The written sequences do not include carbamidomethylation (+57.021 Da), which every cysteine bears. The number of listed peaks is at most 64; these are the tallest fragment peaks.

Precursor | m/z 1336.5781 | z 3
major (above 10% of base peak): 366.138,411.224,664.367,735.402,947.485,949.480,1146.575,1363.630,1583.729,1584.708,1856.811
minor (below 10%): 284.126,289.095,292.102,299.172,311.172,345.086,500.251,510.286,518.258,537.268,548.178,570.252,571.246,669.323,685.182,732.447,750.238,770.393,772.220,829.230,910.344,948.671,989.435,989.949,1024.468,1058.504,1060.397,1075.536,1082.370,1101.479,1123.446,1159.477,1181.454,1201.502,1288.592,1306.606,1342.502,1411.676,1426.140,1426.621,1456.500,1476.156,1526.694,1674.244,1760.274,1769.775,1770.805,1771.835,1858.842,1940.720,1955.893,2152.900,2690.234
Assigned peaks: {"int. PDA": 284.13, "int. CQ": 289.10, "int. LQG": 299.17, "int. GGPV": 311.17, "b3-H2O": 345.09, "y3": 411.22, "y4": 510.29, "int. PGVYT": 518.26, "int. PDAPGV": 537.27, "b5": 548.18, "y6": 664.37, "b6": 685.18, "y7": 735.40, "b7": 772.22, "b8": 829.23, "y9": 947.49, "y10-NH3": 1058.50, "y10": 1075.54, "b11": 1082.37, "y11": 1146.58, "b12": 1181.45, "y12-H2O": 1288.59, "y12": 1306.61, "y13": 1363.63, "y14": 1526.69, "y15": 1583.73, "y16": 1769.78, "y17": 1856.81, "y18": 1955.89}
Suggested sequence: DSCQGDSGGPVVCNGELQGIVSWGYGCAQPDAPGVYTK with a sodium ion in place of a proton (+21.982 Da) (unlocalised) [90%]
Species: Mus musculus

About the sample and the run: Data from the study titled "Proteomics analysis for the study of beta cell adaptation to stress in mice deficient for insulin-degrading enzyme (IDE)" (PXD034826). Sample: Mus musculus. Conditions of this sample: strain: NOD; material: pancreatic islets. Digested with trypsin. The data come from timsTOF. Note that fragments of known charge are reported as if singly charged.